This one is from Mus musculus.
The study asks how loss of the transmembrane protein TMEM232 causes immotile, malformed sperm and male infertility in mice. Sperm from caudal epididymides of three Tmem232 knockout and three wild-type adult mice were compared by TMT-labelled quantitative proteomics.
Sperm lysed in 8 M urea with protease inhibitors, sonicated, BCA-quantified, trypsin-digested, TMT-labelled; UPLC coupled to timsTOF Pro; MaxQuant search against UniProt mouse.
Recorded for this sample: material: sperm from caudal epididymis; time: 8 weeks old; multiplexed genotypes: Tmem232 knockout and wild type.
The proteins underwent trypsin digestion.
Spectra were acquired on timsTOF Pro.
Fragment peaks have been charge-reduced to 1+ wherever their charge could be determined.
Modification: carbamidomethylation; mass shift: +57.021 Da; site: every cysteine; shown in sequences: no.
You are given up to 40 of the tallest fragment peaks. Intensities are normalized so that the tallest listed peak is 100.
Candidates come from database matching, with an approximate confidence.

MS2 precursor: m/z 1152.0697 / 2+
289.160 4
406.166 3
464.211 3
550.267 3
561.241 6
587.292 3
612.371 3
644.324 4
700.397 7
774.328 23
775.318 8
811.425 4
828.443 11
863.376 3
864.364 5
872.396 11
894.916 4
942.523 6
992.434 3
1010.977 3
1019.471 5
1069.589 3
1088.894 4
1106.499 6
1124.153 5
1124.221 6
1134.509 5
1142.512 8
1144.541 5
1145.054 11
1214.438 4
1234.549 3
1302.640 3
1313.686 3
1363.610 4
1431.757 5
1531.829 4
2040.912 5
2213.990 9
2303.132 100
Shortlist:
#1 LAVSSELQIQQSFVPDECPR [90%]
PTMs: only the fixed ones
Formula: C99H159N27O34S
Calculated mass: 2302.1263 Da
Error: -0.7 ppm
Share of listed intensity explained: 52%
Cleavages seen: 8 of 19
Protein: Peptidyl-prolyl cis-trans isomerase FKBP9 (Fkbp9, Q9Z247)
Location: 30-49
Protein's organism: Mus musculus
Cleavage: one end was not made by the enzyme
Annotated peaks:
289.160 4 n/a
406.166 3 n/a
464.211 3 n/a
550.267 3 n/a
561.241 6 y4+
587.292 3 b6+
612.371 3 n/a
644.324 4 n/a
700.397 7 b7+
774.328 23 n/a
775.318 8 n/a
811.425 4 b8-NH3+
828.443 11 b8+
863.376 3 n/a
864.364 5 n/a
872.396 11 y7+
894.916 4 n/a
942.523 6 n/a
992.434 3 n/a
1010.977 3 n/a
1019.471 5 y8+
1069.589 3 b10+
1088.894 4 n/a
1106.499 6 y9+
1124.153 5 n/a
1124.221 6 n/a
1134.509 5 n/a
1142.512 8 n/a
1144.541 5 n/a
1145.054 11 n/a
1214.438 4 n/a
1234.549 3 y10+
1302.640 3 n/a
1313.686 3 n/a
1363.610 4 n/a
1431.757 5 b13+
1531.829 4 n/a
2040.912 5 n/a
2213.990 9 n/a
2303.132 100 precursor+